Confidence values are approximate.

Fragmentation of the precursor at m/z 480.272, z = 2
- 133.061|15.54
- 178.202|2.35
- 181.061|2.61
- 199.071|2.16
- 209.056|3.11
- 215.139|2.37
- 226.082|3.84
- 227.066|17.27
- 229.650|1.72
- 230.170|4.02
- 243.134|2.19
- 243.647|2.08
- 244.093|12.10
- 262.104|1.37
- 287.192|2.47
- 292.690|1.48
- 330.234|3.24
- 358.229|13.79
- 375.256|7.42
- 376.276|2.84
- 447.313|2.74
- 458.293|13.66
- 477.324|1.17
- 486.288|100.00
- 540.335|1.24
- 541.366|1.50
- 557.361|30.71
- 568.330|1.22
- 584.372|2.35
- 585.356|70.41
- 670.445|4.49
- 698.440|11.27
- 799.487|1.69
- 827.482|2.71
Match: [TMT6plex]-GAQVIEN [99%]
Modifications: a TMT 6/10/11-plex tag on the N-terminus
Elemental formula: C38[13C]4H71N10[15N]O14
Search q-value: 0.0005
Protein: Sarcosine dehydrogenase, mitochondrial (Sardh, Q99LB7)
Position in protein: 229-235
Protein's organism: Mus musculus
Precursor neutral mass: 958.529 Da
Cleavage: one end was not made by the enzyme
Order taken from the database: none
Fragment assignments:
133.06  y1
215.14  internal IE-CO
230.17  whole tag
243.13  internal IE
244.09  y2-H2O
262.10  y2
287.19  b1
330.23  a2
358.23  b2
458.29  a3
486.29  b3
557.36  a4
568.33  b4-NH3
585.36  b4
670.45  a5
698.44  b5
799.49  a6
827.48  b6

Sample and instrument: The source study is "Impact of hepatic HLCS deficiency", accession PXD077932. Material from Mus musculus was analysed. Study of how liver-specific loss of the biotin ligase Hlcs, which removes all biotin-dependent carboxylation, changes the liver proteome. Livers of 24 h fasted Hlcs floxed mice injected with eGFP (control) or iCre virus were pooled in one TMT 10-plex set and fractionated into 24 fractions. The sample: run type: fraction series; material: liver; genotype: Hlcs floxed; time: 24 h fasted; tmt mix: eGFP-injected control and iCre-injected Hlcs liver knockout; fraction: 6. Digestion enzyme: trypsin. Recorded with HCD fragmentation (instrument: Orbitrap Fusion Lumos).